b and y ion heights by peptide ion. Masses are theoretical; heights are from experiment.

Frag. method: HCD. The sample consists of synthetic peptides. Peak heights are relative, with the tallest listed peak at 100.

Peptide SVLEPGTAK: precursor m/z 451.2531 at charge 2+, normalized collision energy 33
    147.113(7) [y1]
    187.108(32) [b2]
    218.150(6) [y2]
    237.140(3) [y5(2+)]
    300.192(4) [b3]
    319.198(6) [y3]
    358.203(2) [y7(2+)]
    376.219(5) [y4]
    473.272(100) [y5]
    602.314(12) [y6]
    715.398(38) [y7]

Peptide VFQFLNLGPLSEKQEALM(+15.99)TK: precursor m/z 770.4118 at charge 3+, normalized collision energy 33
    147.113(66) [y1]
    247.144(60) [b2]
    248.160(13) [y2]
    375.203(100) [b3]
    395.196(44) [y3]
    522.271(24) [b4]
    579.317(28) [y5]
    695.866(41) [y12(2+)]
    708.360(23) [y6]
    724.377(81) [y13(2+)]
    749.398(8) [b6]
    780.919(34) [y14(2+)]
    836.418(24) [y7]
    837.940(43) [y15(2+)]
    862.482(12) [b7]
    894.482(59) [y16(2+)]
    964.513(13) [y8]
    968.016(28) [y17(2+)]
    1180.588(22) [y10]
    1390.725(10) [y12]
    1447.746(12) [y13]

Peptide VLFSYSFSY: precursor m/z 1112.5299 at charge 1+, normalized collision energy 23
    182.081(1) [y1]
    213.160(10) [b2]
    269.113(10) [y2]
    360.228(19) [b3]
    416.182(14) [y3]
    447.260(35) [b4]
    503.214(18) [y4]
    610.324(79) [b5]
    666.277(59) [y5]
    697.356(100) [b6]
    753.309(57) [y6]
    844.424(91) [b7]
    900.377(71) [y7]
    931.456(80) [b8]
    1013.461(5) [y8]

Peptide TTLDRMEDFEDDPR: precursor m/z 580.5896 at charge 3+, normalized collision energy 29
    175.119(2) [y1]
    203.103(11) [b2]
    272.172(100) [y2]
    387.199(2) [y3]
    481.716(1) [b8(2+)]
    587.315(1) [b5]
    631.268(6) [y5]
    655.278(2) [y10(2+)]
    712.791(3) [y11(2+)]
    718.355(1) [b6]
    769.333(21) [y12(2+)]
    778.337(3) [y6]
    819.857(6) [y13(2+)]
    847.398(3) [b7]
    893.364(2) [y7]
    962.425(11) [b8]
    1109.493(3) [b9]

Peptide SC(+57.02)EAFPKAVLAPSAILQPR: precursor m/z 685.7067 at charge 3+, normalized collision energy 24
    248.070(2) [b2]
    272.172(8) [y2]
    377.113(3) [b3]
    400.230(9) [y3]
    441.264(100) [y8(2+)]
    448.150(3) [b4]
    476.782(9) [y9(2+)]
    495.739(5) [b9(2+)]
    513.314(25) [y4]
    552.281(3) [b10(2+)]
    587.800(6) [b11(2+)]
    595.218(3) [b5]
    626.398(15) [y5]
    636.326(3) [b12(2+)]
    682.425(6) [y13(2+)]
    697.436(15) [y6]
    715.361(4) [b14(2+)]
    771.903(2) [b15(2+)]
    784.468(15) [y7]
    881.520(55) [y8]
    952.557(10) [y9]
    990.471(5) [b9]
    1103.555(6) [b10]
    1174.593(25) [b11]

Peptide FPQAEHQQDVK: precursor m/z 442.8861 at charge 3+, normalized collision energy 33
    147.113(56) [y1]
    245.128(8) [b2]
    246.181(100) [y2]
    361.208(8) [y3]
    377.696(6) [y6(2+)]
    442.217(2) [y7(2+)]
    477.736(12) [y8(2+)]
    489.267(10) [y4]
    541.239(6) [b9(2+)]
    541.765(9) [y9(2+)]
    573.267(7) [b5]
    590.291(35) [y10(2+)]
    617.325(14) [y5]
    754.384(15) [y6]
    883.427(9) [y7]
    954.464(20) [y8]
    1082.522(2) [y9]

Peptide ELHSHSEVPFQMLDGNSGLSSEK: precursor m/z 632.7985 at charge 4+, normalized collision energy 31
    147.113(30) [y1]
    243.134(9) [b2]
    276.155(8) [y2]
    307.147(6) [b8(3+)]
    339.498(5) [b9(3+)]
    363.187(19) [y3]
    431.207(5) [b11(3+)]
    450.219(43) [y4]
    460.217(20) [b8(2+)]
    467.225(4) [b4]
    508.743(52) [b9(2+)]
    563.304(17) [y5]
    582.278(40) [b10(2+)]
    620.325(39) [y6]
    646.307(100) [b11(2+)]
    691.316(6) [b6]
    707.357(31) [y7]
    711.827(21) [b12(2+)]
    768.369(5) [b13(2+)]
    821.400(12) [y8]
    854.393(5) [b15(2+)]
    878.421(20) [y9]
    919.427(37) [b8]
    919.435(37) [y17(2+)]
    993.448(39) [y10]
    1016.480(5) [b9]
    1106.532(7) [y11]
    1163.548(17) [b10]

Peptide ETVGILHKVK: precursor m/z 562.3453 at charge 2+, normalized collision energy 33
    147.113(26) [y1]
    231.098(31) [b2]
    246.181(15) [y2]
    312.713(4) [y5(2+)]
    330.166(2) [b3]
    369.255(4) [y6(2+)]
    374.276(23) [y3]
    387.187(9) [b4]
    397.766(21) [y7(2+)]
    447.300(28) [y8(2+)]
    497.824(11) [y9(2+)]
    500.271(4) [b5]
    511.335(40) [y4]
    613.356(1) [b6]
    624.419(56) [y5]
    737.503(14) [y6]
    750.414(4) [b7]
    794.525(100) [y7]
    878.509(7) [b8]
    893.593(39) [y8]
    977.578(8) [b9]
    994.641(4) [y9]

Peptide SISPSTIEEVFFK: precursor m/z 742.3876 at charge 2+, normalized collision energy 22
    147.113(1) [y1]
    201.123(19) [b2]
    288.155(17) [b3]
    294.181(2) [y2]
    385.208(1) [b4]
    441.250(4) [y3]
    456.247(1) [y7(2+)]
    472.240(1) [b5]
    540.318(1) [y4]
    550.287(1) [y9(2+)]
    573.288(1) [b6]
    598.814(73) [y10(2+)]
    642.330(100) [y11(2+)]
    669.361(2) [y5]
    686.372(1) [b7]
    698.872(1) [y12(2+)]
    798.403(6) [y6]
    815.415(1) [b8]
    911.487(4) [y7]
    944.457(1) [b9]
    1012.535(3) [y8]
    1043.526(1) [b10]
    1099.567(4) [y9]
    1190.594(1) [b11]
    1196.620(28) [y10]
    1283.652(28) [y11]
    1337.662(1) [b12]

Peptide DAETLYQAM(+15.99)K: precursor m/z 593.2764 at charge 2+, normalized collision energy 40
    147.113(39) [y1]
    187.071(100) [b2]
    294.148(32) [y2]
    316.114(31) [b3]
    365.185(54) [y3]
    417.162(11) [b4]
    493.244(19) [y4]
    656.307(46) [y5]
    769.391(14) [y6]
    870.439(13) [y7]

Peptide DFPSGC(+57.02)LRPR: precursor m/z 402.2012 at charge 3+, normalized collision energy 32
    175.119(44) [y1]
    263.103(4) [b2]
    272.172(12) [y2]
    379.708(14) [y6(2+)]
    423.224(77) [y7(2+)]
    471.751(100) [y8(2+)]
    541.357(3) [y4]
    545.285(5) [y9(2+)]
    701.388(3) [y5]
    758.409(3) [y6]
    845.441(4) [y7]